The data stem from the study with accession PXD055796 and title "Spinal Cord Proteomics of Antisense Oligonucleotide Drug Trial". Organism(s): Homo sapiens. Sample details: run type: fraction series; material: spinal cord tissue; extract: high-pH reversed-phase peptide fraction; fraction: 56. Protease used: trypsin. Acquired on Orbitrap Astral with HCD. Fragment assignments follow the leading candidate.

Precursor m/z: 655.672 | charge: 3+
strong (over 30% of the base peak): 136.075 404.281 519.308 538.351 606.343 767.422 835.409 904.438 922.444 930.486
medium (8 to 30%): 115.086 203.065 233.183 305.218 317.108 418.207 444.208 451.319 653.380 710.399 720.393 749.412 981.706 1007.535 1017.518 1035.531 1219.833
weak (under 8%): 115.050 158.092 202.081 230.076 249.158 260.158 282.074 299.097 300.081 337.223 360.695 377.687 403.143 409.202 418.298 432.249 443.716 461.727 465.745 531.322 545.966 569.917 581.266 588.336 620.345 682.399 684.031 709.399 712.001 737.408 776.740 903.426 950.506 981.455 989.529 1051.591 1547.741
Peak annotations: 451.319 is y(1); 538.351 is y(2); 653.380 is y(3); 710.399 is y(4); 767.422 is y(5); 930.486 is y(6); 465.745 is y(6)^2; 404.281 is b(1); 519.308 is b(2); 606.343 is b(3); 720.393 is b(4); 835.409 is b(5); 922.444 is b(6); 1035.531 is b(7); 749.412 is y(5)-H2O; 588.336 is b(3)-H2O; 904.438 is b(6)-H2O; 1017.518 is b(7)-H2O; 1007.535 is a(7); 115.050 is internal-GG; 202.081 is internal-SN; 203.065 is internal-DS; 230.076 is internal-ND; 299.097 is internal-DSN-H2O; 317.108 is internal-DSN; 136.075 is Y immonium
Putative peptide: (tmtpro)-VDSNDSLYGGDSK(tmtpro)
Confidence: 99%
Other possibilities: nothing close
Mods: a TMTpro tag on the N-terminus and a TMTpro tag on K13
Bonds covered: 12 of 12
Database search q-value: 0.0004
From protein: VPS35 endosomal protein-sorting factor-like (VPS35L, Q7Z3J2)
Taxon: Homo sapiens